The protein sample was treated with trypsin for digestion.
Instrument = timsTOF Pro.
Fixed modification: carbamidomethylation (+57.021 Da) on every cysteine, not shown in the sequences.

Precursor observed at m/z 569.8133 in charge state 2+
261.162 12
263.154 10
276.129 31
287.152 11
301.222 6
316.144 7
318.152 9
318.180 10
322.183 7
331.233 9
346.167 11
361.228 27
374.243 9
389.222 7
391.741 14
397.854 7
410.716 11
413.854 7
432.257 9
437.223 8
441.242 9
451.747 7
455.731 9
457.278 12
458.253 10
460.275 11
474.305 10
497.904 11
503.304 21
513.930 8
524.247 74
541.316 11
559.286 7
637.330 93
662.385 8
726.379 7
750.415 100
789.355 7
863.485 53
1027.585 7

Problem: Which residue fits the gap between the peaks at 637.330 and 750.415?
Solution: Gap 113.085: leucine or isoleucine (L/I), residue mass 113.084.

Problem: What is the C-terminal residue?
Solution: Arginine (R).

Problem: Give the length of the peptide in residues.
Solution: Its length is 10 residues.

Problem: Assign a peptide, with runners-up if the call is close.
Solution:
#1 AGFLLLSDFR | very strong, 99%

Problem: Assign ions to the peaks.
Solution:
* 750.415 = y6
* 637.330 = y5
* 524.247 = y4
* 863.485 = y7
* 276.129 = b3
* 261.162 = FL internal
* 318.180 = GFL internal
* 374.243 = FLL internal
* 432.257 = y7^2
* 437.223 = y3
* 389.222 = b4
* 322.183 = y2